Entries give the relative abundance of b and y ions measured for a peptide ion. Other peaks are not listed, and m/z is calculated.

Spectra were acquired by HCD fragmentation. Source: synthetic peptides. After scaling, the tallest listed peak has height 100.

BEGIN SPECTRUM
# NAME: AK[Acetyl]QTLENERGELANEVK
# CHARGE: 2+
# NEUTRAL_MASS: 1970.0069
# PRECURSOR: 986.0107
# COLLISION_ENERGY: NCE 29
• [147.113, 42] (y1)
• [242.150, 100] (b2)
• [246.181, 61] (y2)
• [370.208, 33] (b3)
• [375.224, 10] (y3)
• [471.256, 14] (b4)
• [489.267, 38] (y4)
• [560.304, 30] (y5)
• [673.388, 14] (y6)
• [798.902, 11] (b14^2+)
• [863.424, 65] (b15^2+)
• [865.439, 31] (y15^2+)
• [950.492, 11] (y16^2+)
• [1015.553, 9] (y9)
• [1258.639, 41] (y11)
• [1298.634, 34] (b11)
• [1411.718, 26] (b12)
• [1482.755, 16] (b13)
• [1500.765, 12] (y13)
• [1596.798, 11] (b14)
• [1601.813, 16] (y14)
• [1725.840, 41] (b15)
END SPECTRUM

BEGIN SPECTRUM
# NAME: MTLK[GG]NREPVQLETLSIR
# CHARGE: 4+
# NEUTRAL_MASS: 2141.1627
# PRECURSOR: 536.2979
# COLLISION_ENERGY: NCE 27
• [175.119, 7] (y1)
• [233.095, 12] (b2)
• [244.663, 3] (y4^2+)
• [288.203, 8] (y2)
• [295.187, 7] (y5^2+)
• [346.180, 1] (b3)
• [362.190, 1] (b8^3+)
• [375.235, 56] (y3)
• [395.213, 4] (b9^3+)
• [416.250, 1] (y7^2+)
• [429.734, 2] (b6^2+)
• [437.899, 11] (b10^3+)
• [488.319, 35] (y4)
• [494.256, 7] (b7^2+)
• [542.782, 4] (b8^2+)
• [552.291, 4] (b13^3+)
• [588.317, 6] (b4)
• [589.367, 100] (y5)
• [592.316, 40] (b9^2+)
• [642.862, 4] (y11^2+)
• [656.346, 63] (b10^2+)
• [671.048, 2] (y16^3+)
• [712.888, 30] (b11^2+)
• [718.409, 40] (y6)
• [777.409, 8] (b12^2+)
• [827.933, 6] (b13^2+)
• [831.493, 19] (y7)
• [858.461, 2] (b6)
• [987.504, 5] (b7)
• [1183.625, 3] (b9)
END SPECTRUM

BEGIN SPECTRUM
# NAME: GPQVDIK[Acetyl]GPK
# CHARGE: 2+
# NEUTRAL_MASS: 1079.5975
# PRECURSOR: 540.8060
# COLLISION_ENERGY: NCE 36
• [147.113, 5] (y1)
• [155.081, 46] (b2)
• [244.166, 23] (y2)
• [283.140, 31] (b3)
• [301.187, 76] (y3)
• [382.208, 6] (b4)
• [471.293, 54] (y4)
• [497.235, 3] (b5)
• [512.295, 17] (y9^2+)
• [584.377, 40] (y5)
• [610.320, 1] (b6)
• [699.404, 100] (y6)
• [798.472, 98] (y7)
• [926.531, 40] (y8)
END SPECTRUM